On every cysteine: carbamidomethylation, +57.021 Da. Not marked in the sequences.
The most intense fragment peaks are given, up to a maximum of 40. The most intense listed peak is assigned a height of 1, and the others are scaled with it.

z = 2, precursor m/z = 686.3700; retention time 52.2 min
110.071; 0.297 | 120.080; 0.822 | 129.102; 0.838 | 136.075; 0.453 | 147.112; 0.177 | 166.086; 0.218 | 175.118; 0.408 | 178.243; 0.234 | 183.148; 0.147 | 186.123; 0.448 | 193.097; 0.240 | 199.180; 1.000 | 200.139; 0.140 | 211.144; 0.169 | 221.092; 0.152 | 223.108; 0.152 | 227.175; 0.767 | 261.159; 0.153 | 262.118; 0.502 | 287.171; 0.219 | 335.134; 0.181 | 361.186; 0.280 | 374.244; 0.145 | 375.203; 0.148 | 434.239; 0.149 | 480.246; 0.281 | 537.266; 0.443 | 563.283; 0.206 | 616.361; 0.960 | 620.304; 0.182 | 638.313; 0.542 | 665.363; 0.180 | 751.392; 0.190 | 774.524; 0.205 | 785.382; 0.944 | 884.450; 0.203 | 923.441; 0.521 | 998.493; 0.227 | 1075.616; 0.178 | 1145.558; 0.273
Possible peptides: {"LLFNVFTGKEGF": 0.99}
PTMs: none
Elemental formula: C67H98N14O17
Intensity explained: 58%
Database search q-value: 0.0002
Residues whose order the peaks leave open: K9-E10
Matched peaks:
120.08  immonium F
166.09  y1
186.12  int. GK
199.18  a2
223.11  y2
227.18  b2
261.16  int. LF
262.12  int. FN
287.17  int. TGK
361.19  int. FNV
374.24  b3
375.20  int. LFN
434.24  int. FTGK
480.25  y4
537.27  y5
620.30  y6-H2O
638.31  y6
785.38  y7
884.45  y8
998.49  y9
1145.56  y10

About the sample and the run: organism=Prevotella intermedia ATCC 25611 = DSM 20706. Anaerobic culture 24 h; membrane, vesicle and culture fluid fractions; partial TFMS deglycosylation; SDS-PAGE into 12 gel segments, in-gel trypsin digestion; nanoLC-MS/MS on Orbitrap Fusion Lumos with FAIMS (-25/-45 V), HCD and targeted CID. The sample: strain: ATCC 25611; medium: brain-heart infusion and tryptic soy broth with hemin, vitamin K and cysteine; time: 24 h growth. Proteolysis was carried out with trypsin. Instrument | Orbitrap Fusion Lumos.